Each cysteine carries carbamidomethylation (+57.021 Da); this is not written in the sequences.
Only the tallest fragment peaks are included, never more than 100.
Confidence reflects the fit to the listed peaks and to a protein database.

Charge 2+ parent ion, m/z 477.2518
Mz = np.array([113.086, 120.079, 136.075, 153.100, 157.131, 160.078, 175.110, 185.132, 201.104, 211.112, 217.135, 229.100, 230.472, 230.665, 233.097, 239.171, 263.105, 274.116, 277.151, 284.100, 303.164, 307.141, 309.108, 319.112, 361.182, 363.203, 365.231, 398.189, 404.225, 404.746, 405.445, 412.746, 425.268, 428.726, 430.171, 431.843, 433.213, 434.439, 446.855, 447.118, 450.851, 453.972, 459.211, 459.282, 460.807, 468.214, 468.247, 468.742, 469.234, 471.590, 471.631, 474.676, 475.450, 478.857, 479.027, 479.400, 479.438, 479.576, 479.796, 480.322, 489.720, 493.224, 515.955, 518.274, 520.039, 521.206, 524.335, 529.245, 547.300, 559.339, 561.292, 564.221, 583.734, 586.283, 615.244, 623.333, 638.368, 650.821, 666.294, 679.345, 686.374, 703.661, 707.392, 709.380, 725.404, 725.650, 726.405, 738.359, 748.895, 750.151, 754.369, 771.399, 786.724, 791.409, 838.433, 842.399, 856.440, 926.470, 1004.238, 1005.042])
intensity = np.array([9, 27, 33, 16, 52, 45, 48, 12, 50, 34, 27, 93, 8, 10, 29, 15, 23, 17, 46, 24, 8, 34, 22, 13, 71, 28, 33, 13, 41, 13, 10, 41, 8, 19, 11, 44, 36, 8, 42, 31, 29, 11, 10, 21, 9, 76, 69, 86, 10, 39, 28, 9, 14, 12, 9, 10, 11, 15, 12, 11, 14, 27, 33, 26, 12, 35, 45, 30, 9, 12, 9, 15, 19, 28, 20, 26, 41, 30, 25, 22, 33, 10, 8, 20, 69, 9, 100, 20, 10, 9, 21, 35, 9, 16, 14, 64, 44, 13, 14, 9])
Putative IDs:
1. PMSNVHLR (secure)
Molecular formula: C40H68N14O11S; Monoisotopic mass: 952.4913 Da; Share of listed intensity explained: 24%; Protein match: Aldehyde oxidase (AOX1, Q06278); Observed mass: 952.489 Da; Peptide ends: one end was not made by the enzyme; Residues whose order the peaks leave open: L7-R8
Peak identities: 425.27 = y3, 524.34 = y4, 638.37 = y5, 725.40 = y6, 363.20 = y6++, 856.44 = y7, 428.73 = y7++, 229.10 = b2, 430.17 = b4, 529.25 = b5, 666.29 = b6, 707.39 = y6-H2O, 838.43 = y7-H2O, 201.10 = a2, 468.25 = precursor-H2O++, 468.74 = precursor-NH3++

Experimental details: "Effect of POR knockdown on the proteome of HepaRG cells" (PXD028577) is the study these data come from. Source species: Homo sapiens. Recorded for this sample: strain: HepaRG; material: differentiated HepaRG cells; genotype: vector control. Cleaved with trypsin. Instrument: 6550 iFunnel Q-TOF LC/MS.